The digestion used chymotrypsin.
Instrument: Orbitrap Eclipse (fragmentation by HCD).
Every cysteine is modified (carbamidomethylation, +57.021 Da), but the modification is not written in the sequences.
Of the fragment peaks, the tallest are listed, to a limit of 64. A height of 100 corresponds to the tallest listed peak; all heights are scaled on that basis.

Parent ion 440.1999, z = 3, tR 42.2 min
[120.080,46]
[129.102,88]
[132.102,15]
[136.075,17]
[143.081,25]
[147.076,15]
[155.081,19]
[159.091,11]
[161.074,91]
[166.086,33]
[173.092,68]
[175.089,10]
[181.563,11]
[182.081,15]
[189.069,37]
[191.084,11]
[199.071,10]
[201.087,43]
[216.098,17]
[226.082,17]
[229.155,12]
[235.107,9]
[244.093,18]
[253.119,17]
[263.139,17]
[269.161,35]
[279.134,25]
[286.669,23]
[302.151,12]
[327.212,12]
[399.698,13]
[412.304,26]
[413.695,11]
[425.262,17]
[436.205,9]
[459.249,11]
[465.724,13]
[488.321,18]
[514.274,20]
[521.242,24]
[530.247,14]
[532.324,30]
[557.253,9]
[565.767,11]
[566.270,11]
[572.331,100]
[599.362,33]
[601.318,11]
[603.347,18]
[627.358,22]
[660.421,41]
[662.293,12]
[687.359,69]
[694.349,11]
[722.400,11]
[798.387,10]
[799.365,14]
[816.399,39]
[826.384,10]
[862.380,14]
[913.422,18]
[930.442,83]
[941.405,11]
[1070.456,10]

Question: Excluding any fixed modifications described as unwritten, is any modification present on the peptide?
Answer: No reportable modification.

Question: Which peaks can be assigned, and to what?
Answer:
y1 +L	132.102
y2 +H	269.161
y3 +R	425.262
y4 +F	572.331
y4++	286.669
y5 +D	687.359
y6 +E	816.399
y7 +N	930.442
y7++	465.724
y8++ +E	530.247
y9++ +A	565.767
b2 +GM	189.069
y6-H2O	798.387
y6-NH3	799.365
y6-H2O++	399.698
y7-NH3	913.422
y8-H2O++	521.242
y9-NH3++	557.253
a2	161.074
int(AE-CO)	173.092
int(AE)	201.087
int(EN-CO)	216.098
int(EN-H2O)	226.082
int(EN)	244.093
immonium F	120.080
y9++ 13C	566.270

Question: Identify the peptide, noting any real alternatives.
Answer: GMAENEDFRHL (confidence 0.99)

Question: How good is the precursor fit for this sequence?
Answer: Using the theoretical m/z of 440.1997, one obtains an error of +0.5 ppm.

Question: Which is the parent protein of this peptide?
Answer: Synapsin-2 (SYN2, Q92777), residues 191 to 201.